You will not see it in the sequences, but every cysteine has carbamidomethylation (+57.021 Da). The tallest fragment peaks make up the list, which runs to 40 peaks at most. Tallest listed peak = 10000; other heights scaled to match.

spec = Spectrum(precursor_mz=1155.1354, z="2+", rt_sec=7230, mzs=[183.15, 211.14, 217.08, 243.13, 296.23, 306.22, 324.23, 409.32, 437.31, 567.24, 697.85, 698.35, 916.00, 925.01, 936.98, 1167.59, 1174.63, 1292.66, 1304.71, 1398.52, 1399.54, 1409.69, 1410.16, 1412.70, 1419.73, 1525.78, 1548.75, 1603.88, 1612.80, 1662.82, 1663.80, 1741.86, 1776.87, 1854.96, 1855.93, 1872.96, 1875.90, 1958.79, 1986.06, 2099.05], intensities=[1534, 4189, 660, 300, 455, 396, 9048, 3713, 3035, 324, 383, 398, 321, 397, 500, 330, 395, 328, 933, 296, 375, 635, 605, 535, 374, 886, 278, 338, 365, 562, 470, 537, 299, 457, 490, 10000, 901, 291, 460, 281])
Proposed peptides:
1. LPLIPLNEDERLSLSSAISEL (90%)
PTMs: none
Elemental formula: C102H173N25O35
Calculated mass: 2308.2526 Da
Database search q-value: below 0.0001
Protein: 4-hydroxy-tetrahydrodipicolinate synthase (dapA, A0ABN3ZCG7)
Location: 269-289
Species: Bacillus atrophaeus
Peak labels:
| m/z | ion |
|---|---|
| 183.15 | a2+ |
| 211.14 | b2+ |
| 217.08 | int(SE) |
| 243.13 | y2-H2O+ |
| 296.23 | a3+ |
| 306.22 | b3-H2O+ |
| 324.23 | b3+ |
| 409.32 | a4+ |
| 437.31 | b4+ |
| 916.00 | b17-H2O++ |
| 925.01 | b17++ |
| 936.98 | y17++ |
| 1304.71 | y12+ |
| 1419.73 | y13+ |
| 1548.75 | y14+ |
| 1603.88 | b14+ |
| 1662.82 | y15+ |
| 1854.96 | y17-H2O+ |
| 1855.93 | y17-NH3+ |
| 1872.96 | y17+ |
| 1986.06 | y18+ |

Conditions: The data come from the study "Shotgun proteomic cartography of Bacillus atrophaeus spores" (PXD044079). Species: Bacillus atrophaeus ATCC 9372. Sample conditions: strain: ATCC 9372; material: spores; extract: SDS-PAGE single band, trypsin digest. The proteins underwent trypsin digestion. Analysis was carried out on Q Exactive HF.